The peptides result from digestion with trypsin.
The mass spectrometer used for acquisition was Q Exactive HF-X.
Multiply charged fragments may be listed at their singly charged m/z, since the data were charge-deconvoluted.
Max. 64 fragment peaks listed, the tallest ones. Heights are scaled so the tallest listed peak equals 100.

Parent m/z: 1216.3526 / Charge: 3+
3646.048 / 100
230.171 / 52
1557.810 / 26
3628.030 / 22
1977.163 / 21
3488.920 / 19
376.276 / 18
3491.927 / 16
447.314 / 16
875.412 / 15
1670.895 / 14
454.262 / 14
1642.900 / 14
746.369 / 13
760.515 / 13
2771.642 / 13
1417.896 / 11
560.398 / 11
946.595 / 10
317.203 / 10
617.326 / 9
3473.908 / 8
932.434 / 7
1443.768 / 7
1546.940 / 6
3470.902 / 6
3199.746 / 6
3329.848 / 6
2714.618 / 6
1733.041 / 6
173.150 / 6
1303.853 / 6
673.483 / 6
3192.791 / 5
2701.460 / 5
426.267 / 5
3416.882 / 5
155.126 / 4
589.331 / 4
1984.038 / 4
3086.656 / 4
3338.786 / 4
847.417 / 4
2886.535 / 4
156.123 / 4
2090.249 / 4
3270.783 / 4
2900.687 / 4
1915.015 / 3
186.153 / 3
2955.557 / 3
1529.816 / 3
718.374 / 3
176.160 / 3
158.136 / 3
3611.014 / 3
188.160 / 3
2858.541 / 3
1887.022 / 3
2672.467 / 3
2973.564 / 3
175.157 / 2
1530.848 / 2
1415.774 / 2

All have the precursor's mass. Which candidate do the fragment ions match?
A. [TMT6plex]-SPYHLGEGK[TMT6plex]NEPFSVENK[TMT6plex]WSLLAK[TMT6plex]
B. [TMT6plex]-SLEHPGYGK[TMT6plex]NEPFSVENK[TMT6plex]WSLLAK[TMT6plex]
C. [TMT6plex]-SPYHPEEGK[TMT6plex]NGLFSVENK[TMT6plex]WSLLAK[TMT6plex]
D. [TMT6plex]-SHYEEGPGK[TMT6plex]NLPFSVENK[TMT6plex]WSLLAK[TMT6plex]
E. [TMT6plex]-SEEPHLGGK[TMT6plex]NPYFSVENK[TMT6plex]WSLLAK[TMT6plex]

The answer is [TMT6plex]-SHYEEGPGK[TMT6plex]NLPFSVENK[TMT6plex]WSLLAK[TMT6plex], option D.

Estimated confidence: 99%
Peak annotations:
m/z 230.171: tag ion
m/z 317.203: b1
m/z 376.276: y1
m/z 426.267: a2
m/z 447.314: y2
m/z 454.262: b2
m/z 560.398: y3
m/z 589.331: a3
m/z 617.326: b3
m/z 673.483: y4
m/z 718.374: a4
m/z 746.369: b4
m/z 760.515: y5
m/z 847.417: a5
m/z 875.412: b5
m/z 932.434: b6
m/z 946.595: y6
m/z 1303.853: y7
m/z 1415.774: a9
m/z 1417.896: y8
m/z 1443.768: b9
m/z 1529.816: a10
m/z 1546.940: y9
m/z 1557.810: b10
m/z 1642.900: a11
m/z 1670.895: b11
m/z 1733.041: y11
m/z 1887.022: a13
m/z 1915.015: b13
m/z 1977.163: y13
m/z 1984.038: b14-18
m/z 2090.249: y14
m/z 2701.460: b18